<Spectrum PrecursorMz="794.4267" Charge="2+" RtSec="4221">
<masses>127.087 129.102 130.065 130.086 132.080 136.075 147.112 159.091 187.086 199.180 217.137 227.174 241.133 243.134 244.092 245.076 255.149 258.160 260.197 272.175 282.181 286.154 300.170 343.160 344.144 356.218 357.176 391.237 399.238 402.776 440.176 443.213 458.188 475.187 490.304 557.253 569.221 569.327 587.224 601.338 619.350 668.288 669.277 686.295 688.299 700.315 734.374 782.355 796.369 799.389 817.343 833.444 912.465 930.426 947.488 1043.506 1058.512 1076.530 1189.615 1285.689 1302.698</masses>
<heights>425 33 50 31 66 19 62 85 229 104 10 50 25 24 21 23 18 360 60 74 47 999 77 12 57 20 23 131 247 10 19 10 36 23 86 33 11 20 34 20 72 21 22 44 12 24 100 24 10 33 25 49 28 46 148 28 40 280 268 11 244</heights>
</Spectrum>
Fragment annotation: 147.11 -> y1 +K, 260.20 -> y2 +L, 391.24 -> y3 +M, 490.30 -> y4 +V, 619.35 -> y5 +E, 734.37 -> y6 +D, 833.44 -> y7 +V, 947.49 -> y8 +N, 1076.53 -> y9 +E, 1189.62 -> y10 +I, 1302.70 -> y11 +L, 286.15 -> b2 +VW, 399.24 -> b3 +L, 129.10 -> y1-H2O, 130.09 -> y1-NH3, 601.34 -> y5-H2O, 1058.51 -> y9-H2O, 258.16 -> a2, 199.18 -> internal LI-CO, 227.17 -> internal LI, 243.13 -> internal IE, 244.09 -> internal EN, 245.08 -> internal DE, 272.18 -> internal WL-CO, 300.17 -> internal WL, 343.16 -> internal ENV, 344.14 -> internal VDE, 356.22 -> internal LIE, 357.18 -> internal IEN, 443.21 -> internal VDEV, 458.19 -> internal ENVD, 475.19 -> internal DEVM, 159.09 -> immonium W
Rank 1: VWLIENVDEVMLK - 99%
Molecular formula: C73H118N16O21S
Calculated monoisotopic mass: 1586.8378 Da
Mass error: +0.6 ppm
Intensity explained: 74%
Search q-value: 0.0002
Order not shown by the fragments: V1-W2

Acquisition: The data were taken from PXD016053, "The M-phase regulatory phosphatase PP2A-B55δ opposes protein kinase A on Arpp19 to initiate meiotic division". Sample species: Xenopus laevis. The digest was prepared with trypsin. The measurements were made on Q Exactive Plus.